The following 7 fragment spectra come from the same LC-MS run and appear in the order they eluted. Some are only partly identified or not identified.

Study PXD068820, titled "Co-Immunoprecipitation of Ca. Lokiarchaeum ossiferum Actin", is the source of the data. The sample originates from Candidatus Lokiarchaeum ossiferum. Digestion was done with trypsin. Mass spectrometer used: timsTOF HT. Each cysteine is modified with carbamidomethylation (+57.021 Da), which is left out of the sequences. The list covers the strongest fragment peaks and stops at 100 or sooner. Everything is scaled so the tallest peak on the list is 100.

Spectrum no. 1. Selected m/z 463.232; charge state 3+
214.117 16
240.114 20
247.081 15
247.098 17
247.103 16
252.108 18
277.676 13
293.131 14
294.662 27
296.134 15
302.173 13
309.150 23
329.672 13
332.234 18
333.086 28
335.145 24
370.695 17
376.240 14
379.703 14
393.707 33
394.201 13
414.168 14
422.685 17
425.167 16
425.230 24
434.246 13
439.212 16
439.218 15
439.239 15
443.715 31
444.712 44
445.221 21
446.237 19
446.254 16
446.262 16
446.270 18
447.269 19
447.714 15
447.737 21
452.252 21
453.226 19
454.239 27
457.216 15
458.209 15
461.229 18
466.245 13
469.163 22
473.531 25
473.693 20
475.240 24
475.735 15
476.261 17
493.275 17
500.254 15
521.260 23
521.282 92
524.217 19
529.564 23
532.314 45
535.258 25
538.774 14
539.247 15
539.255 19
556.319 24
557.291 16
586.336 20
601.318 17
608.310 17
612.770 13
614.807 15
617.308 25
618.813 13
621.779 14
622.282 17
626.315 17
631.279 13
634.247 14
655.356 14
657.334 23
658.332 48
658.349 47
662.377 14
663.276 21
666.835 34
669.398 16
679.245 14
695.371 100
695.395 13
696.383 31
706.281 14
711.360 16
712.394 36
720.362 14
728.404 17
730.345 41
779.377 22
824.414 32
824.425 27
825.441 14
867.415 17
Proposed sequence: HGVLNHQYYEK (75%)
Neutral mass: 1386.674 Da
Peak labels: 521.282 = b5; 658.349 = b6; 730.345 = y5; 393.707 = b7++; 617.308 = y10-NH3++; 475.240 = b8++; 539.255 = y8-NH3++; 867.415 = y6; 439.218 = y3; 538.774 = y8-H2O++; 293.131 = y4-NH3++; 612.770 = b10-NH3++; 329.672 = b6++

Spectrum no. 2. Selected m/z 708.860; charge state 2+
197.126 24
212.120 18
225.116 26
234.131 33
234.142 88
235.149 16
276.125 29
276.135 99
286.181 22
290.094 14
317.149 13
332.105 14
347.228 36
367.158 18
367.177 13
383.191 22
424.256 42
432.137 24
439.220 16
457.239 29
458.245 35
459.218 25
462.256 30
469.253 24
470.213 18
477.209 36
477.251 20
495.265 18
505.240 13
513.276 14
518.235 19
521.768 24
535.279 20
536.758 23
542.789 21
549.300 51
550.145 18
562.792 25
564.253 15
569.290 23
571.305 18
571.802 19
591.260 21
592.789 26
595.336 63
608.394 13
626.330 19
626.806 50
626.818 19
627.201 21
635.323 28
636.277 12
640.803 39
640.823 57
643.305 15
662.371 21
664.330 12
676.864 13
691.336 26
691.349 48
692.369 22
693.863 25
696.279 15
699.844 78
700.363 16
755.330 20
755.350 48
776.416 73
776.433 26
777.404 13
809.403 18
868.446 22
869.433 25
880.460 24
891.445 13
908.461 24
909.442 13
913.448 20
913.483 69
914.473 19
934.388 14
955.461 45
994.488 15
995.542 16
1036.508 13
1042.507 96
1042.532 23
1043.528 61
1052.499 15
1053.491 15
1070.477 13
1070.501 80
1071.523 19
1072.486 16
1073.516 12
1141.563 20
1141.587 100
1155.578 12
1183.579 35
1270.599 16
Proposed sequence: FQVEHNISDISK (99%)
Formula: C62H97N17O21
Neutral mass: 1415.705 Da
Peak labels: 1141.587 = y10; 276.135 = b2; 1042.507 = y9; 234.142 = y2; 1070.501 = b9; 699.844 = parent-H2O++; 776.416 = y7; 913.483 = y8; 626.806 = b11-H2O++; 755.350 = b6; 955.461 = b8; 347.228 = y3; 1183.579 = b10; 462.256 = y4; 457.239 = y8++; 635.323 = y11++; 562.792 = y10-NH3++; 521.768 = y9++; 868.446 = b7; 662.371 = y6; 626.330 = y11-H2O++; 626.818 = y11-NH3++; 571.802 = y10++ iso1; 571.305 = y10++; 1270.599 = b11; 1052.499 = b9-H2O; 1155.578 = a10

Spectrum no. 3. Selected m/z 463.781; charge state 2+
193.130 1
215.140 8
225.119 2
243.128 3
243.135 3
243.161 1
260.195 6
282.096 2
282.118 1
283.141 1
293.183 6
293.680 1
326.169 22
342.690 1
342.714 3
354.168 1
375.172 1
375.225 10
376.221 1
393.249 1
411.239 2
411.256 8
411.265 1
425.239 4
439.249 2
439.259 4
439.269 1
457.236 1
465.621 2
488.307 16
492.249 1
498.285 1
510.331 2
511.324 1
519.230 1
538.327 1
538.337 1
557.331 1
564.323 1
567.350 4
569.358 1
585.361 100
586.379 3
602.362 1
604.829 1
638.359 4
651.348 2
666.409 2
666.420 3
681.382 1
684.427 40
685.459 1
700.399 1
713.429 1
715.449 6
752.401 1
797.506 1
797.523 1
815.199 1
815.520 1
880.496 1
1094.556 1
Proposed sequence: EIVPLDLK (99%)
Formula: C43H75N9O13
Neutral mass: 925.547 Da
Peak labels: 585.361 = y5; 684.427 = y6; 326.169 = int(PLD); 488.307 = y4; 375.225 = y3; 215.140 = a2; 411.256 = a4; 293.183 = y5++; 260.195 = y2; 425.239 = int(VPLD); 567.350 = y5-H2O; 439.259 = b4; 243.135 = b2; 342.714 = y6++; 666.420 = y6-H2O; 225.119 = b2-H2O; 797.506 = y7

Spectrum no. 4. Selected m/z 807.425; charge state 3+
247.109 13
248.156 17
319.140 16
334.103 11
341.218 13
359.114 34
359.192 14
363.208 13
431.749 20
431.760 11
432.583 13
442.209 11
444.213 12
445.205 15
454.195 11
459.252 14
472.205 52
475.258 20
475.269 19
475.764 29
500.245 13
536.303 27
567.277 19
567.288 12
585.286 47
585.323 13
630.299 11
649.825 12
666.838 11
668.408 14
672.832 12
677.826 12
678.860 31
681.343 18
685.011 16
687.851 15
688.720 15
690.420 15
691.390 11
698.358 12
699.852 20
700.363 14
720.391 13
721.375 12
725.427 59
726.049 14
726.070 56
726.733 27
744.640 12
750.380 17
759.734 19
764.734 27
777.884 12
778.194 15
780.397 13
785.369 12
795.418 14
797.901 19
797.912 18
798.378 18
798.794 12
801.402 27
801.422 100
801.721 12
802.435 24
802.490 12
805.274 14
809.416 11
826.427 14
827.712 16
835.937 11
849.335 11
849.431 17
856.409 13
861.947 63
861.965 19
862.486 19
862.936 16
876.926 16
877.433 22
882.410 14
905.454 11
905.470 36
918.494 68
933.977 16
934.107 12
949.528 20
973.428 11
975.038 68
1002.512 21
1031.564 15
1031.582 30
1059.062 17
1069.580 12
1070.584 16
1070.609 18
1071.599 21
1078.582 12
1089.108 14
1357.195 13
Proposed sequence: EDNLLIPRDEYLSHGIHIGTK (99%)
Formula: C107H170N30O34
Neutral mass: 2419.253 Da
Peak labels: 801.422 = parent-H2O+++; 975.038 = y17++; 918.494 = y16++; 861.947 = y15++; 725.427 = y7; 472.205 = b4; 585.286 = b5; 359.114 = b3; 1031.582 = y18++; 877.433 = b15++ iso1; 949.528 = y9; 431.749 = y8++; 567.277 = b5-H2O; 475.269 = y9++; 862.486 = y8; 681.343 = b6-NH3; 248.156 = y2; 876.926 = b15++; 795.418 = b7; 668.408 = y6; 341.218 = int(NLL); 698.358 = b6; 454.195 = b4-H2O

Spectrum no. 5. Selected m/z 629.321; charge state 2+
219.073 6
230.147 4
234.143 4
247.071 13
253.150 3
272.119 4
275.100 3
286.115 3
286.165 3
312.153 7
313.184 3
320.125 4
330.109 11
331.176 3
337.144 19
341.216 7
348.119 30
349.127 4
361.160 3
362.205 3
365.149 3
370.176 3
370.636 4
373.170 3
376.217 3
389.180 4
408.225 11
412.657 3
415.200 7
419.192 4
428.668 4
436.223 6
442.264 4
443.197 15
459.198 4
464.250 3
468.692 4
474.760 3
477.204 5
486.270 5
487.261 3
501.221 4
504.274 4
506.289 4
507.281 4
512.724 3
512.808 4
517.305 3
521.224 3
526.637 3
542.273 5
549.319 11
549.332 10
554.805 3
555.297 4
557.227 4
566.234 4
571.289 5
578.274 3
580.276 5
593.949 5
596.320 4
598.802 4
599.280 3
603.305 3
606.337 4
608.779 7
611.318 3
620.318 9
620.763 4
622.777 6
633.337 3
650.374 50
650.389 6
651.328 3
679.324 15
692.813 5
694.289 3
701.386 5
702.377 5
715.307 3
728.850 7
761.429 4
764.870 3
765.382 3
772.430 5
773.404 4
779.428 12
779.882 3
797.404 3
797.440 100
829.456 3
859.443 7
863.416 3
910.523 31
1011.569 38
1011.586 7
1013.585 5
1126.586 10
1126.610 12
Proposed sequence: MDTLFTSTLTK (99%)
Formula: C55H92N12O19S
Neutral mass: 1256.627 Da
Peak labels: 797.440 = y7; 650.374 = y6; 1011.569 = y9; 910.523 = y8; 348.119 = b3; 443.197 = b4-H2O; 247.071 = b2; 1126.610 = y10; 779.428 = y7-H2O; 330.109 = b3-H2O; 549.319 = y5; 620.318 = parent-H2O++; 320.125 = a3; 555.297 = y10-NH3++; 506.289 = y9++; 230.147 = y2-H2O; 362.205 = int(TLF); 633.337 = y6-NH3; 554.805 = y10-H2O++

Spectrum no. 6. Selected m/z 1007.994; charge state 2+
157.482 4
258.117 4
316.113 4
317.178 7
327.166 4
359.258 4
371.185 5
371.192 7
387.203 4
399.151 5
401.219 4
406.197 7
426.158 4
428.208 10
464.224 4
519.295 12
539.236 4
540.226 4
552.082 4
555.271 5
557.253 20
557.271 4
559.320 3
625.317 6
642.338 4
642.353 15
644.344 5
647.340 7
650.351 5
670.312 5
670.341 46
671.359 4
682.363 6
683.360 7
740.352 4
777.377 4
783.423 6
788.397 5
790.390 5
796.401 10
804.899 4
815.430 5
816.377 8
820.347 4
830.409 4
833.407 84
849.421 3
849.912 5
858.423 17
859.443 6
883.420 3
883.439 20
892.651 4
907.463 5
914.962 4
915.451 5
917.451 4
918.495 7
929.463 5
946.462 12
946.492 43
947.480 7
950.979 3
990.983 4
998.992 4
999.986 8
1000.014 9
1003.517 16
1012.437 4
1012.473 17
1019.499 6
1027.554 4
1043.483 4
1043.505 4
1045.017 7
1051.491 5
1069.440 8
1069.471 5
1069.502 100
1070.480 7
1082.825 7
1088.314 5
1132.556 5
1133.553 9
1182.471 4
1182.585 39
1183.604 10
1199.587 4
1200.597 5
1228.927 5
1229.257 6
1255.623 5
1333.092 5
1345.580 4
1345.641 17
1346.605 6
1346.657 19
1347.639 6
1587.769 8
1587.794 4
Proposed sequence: GEIQELYIGESNYCLVK (99%)
Formula: C89H139N21O30S
Neutral mass: 2013.973 Da
Peak labels: 1069.502 = y9; 833.407 = b7; 670.341 = b6; 946.492 = b8; 1182.585 = y10; 557.253 = b5; 883.439 = y7; 1012.473 = y8; 1345.641 = y11; 858.423 = y14++; 1003.517 = b9; 519.295 = y4; 796.401 = y6; 428.208 = b4; 1587.769 = y13; 816.377 = b7-NH3; 406.197 = int(ELY); 371.192 = int(EIQ); 918.495 = a8; 682.363 = y5; 1051.491 = y9-H2O; 929.463 = b8-NH3; 1132.556 = b10; 849.912 = y14-NH3++; 998.992 = parent-H2O++; 914.962 = y15++; 539.236 = b5-H2O; 540.226 = b5-NH3; 849.421 = y14-H2O++

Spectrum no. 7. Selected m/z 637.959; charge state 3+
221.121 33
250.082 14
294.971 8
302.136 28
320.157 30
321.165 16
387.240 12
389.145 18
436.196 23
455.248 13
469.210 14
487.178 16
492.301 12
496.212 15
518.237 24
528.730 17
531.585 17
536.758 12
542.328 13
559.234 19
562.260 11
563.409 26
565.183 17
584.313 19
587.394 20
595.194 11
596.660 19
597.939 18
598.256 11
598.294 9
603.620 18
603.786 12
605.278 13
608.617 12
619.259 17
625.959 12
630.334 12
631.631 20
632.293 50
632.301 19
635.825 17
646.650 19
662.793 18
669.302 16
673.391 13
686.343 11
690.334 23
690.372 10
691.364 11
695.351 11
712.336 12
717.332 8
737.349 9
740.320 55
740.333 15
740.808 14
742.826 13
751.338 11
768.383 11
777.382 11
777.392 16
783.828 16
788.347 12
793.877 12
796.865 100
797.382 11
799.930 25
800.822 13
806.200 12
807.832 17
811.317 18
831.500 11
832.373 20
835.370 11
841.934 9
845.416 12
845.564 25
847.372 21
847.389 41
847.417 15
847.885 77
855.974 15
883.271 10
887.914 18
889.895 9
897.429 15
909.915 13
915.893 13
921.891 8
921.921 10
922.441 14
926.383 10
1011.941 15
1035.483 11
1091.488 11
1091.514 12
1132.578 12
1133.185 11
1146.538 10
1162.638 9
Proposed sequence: AFTLDCLGHEVAEMYR (99%)
Formula: C83H126N22O26S2
Neutral mass: 1910.855 Da
Peak labels: 796.865 = y13++; 847.885 = y14++ iso1; 740.320 = y12++; 632.293 = parent-NH3+++; 847.389 = y14++; 320.157 = b3; 669.302 = y5; 897.429 = y7; 788.347 = y13-NH3++; 598.256 = y4; 768.383 = y6; 751.338 = y6-NH3; 1091.488 = y9